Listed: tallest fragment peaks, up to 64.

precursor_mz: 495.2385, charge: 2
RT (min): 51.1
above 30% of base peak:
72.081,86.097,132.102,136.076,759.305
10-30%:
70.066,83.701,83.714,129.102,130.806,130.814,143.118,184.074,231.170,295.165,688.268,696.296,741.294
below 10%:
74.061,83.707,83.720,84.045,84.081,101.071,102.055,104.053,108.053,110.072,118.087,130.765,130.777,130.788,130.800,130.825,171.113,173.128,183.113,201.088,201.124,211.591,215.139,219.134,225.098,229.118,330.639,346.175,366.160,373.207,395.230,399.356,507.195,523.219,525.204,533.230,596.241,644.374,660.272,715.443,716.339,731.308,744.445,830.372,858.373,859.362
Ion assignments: 72.081 imm V | 84.045 imm Q-NH3 | 86.097 imm L/I | 101.071 imm Q | 110.072 imm H | 132.102 y1 | 136.076 imm Y | 143.118 internal AV-CO | 171.113 internal AV | 225.098 b2 | 231.170 y2 | 507.195 b5-H2O | 525.204 b5 | 660.272 a6 | 688.268 b6 | 731.308 a7 | 741.294 b7-H2O | 759.305 b7 | 858.373 b8
Possible peptides:
1. SHQGDYAVL (0.99)
Mods: none
Formula: C43H64N12O15
Source protein: L-aminoadipate-semialdehyde dehydrogenase-phosphopantetheinyl transferase (AASDHPPT, Q9NRN7)
Location: 110-118
Neutral mass: 988.462 Da
Order not shown by the fragments: S1-H2, Q3-D5

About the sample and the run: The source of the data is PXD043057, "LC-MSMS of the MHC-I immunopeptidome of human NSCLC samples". Derived from Homo sapiens. Frozen tumor tissue homogenized in CHAPS lysis buffer; MHC I complexes immunoprecipitated with W6/32 antibody beads, acid-eluted, peptides desalted on C18 stage tips; label-free nanoLC-MS/MS (C18, positive mode) on Q Exactive HF or Orbitrap Exploris 480. The sample: material: lung tumor tissue; clinical group: non-small cell lung carcinoma; extract: MHC class I immunoprecipitation (W6/32), eluted peptides. These peptides were analyzed without prior protease digestion.